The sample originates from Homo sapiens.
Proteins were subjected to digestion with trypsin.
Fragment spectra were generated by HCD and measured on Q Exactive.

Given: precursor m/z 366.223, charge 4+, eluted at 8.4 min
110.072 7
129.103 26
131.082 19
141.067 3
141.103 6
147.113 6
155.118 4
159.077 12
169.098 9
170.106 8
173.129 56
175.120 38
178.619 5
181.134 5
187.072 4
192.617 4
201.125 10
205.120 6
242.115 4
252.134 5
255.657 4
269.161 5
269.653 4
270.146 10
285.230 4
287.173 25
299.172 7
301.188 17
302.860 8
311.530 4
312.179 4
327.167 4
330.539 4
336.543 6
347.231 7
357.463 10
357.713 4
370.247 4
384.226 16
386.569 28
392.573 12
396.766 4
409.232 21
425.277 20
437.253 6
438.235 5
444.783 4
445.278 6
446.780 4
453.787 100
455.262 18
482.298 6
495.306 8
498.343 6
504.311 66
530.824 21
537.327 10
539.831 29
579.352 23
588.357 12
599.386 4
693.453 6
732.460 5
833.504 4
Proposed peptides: {"KSAPATGGVK(+28.03)KPHR": "75%", "KSAPATGGVKK(+28.03)PHR": "15%"}
Same sequence; the site is what is uncertain.
Precursor neutral mass: 1460.863 Da
Peaks accounted for (top candidate):
110.07 imm(H)
131.08 int SA-CO
141.07 int SA-H2O
141.10 int AP-CO
159.08 int SA
169.10 int AP
175.12 y1
192.62 b4++
205.12 y3++
269.65 b6-H2O++
270.15 b3-NH3
285.23 int K(+28.03)K
287.17 b3
302.86 y8+++
312.18 y2
327.17 b8-NH3++
336.54 y9+++
347.23 y5++
370.25 int GGVK(+28.03)
384.23 b4
392.57 y11+++
396.77 y6++
409.23 y3
425.28 y7++
437.25 b5-H2O
438.24 b5-NH3
445.28 y8-NH3++
453.79 y8++
455.26 b5
495.31 y9-H2O++
504.31 y9++
530.82 y10-H2O++
537.33 y4
539.83 y10++
579.35 y11-H2O++
588.36 y11++
693.45 y5